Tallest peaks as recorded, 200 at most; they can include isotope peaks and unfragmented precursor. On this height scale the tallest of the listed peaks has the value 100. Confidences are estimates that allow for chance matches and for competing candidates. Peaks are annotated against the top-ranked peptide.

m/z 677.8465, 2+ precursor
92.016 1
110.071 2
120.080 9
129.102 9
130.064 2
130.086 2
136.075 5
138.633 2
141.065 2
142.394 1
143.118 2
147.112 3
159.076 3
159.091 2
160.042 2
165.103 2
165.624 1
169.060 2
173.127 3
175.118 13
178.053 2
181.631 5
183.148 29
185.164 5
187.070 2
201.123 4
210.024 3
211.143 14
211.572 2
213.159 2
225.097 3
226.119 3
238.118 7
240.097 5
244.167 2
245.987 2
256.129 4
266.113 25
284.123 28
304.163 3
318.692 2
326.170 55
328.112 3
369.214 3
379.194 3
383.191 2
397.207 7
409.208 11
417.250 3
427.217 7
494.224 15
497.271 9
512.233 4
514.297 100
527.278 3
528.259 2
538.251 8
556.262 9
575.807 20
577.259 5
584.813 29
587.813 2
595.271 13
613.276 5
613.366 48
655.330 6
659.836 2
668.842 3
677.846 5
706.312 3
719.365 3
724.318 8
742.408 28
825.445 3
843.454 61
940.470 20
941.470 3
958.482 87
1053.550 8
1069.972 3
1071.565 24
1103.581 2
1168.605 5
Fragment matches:
175.118: y1 +R
304.163: y2 +E
514.297: y4 +PL
613.366: y5 +V
742.408: y6 +E
843.454: y7 +T
958.482: y8 +D
1071.565: y9 +L
584.813: y10++ +P
187.070: b2 +(+27.99)-GT
284.123: b3 +P
397.207: b4 +L
512.233: b5 +D
613.276: b6 +T
497.271: y4-NH3
825.445: y7-H2O
940.470: y8-H2O
1053.550: y9-H2O
527.278: y9-H2O++
575.807: y10-H2O++
169.060: b2-H2O
266.113: b3-H2O
379.194: b4-H2O
494.224: b5-H2O
595.271: b6-H2O
724.318: b7-H2O
159.076: a2
256.129: a3
369.214: a4
668.842: precursor-H2O++
677.846: precursor++
183.148: int PL-CO
211.143: int PL
326.170: int PLD
427.217: int TPLD
556.262: int PLDTE
655.330: int PLDTEV
941.470: y8-H2O isotope
Top hit: (+27.99)-GTPLDTEVPLER
Confidence: 0.75
Alternative assignments: GT(+27.99)PLDTEVPLER (0.15)

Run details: This sample is of Mus musculus origin. Sample details: material: keratinocytes; genotype: Cre-inducible TurboID-MAP3K1 transgenic. Protease for the digest: trypsin. Note that the data were acquired on Orbitrap Eclipse with HCD fragmentation.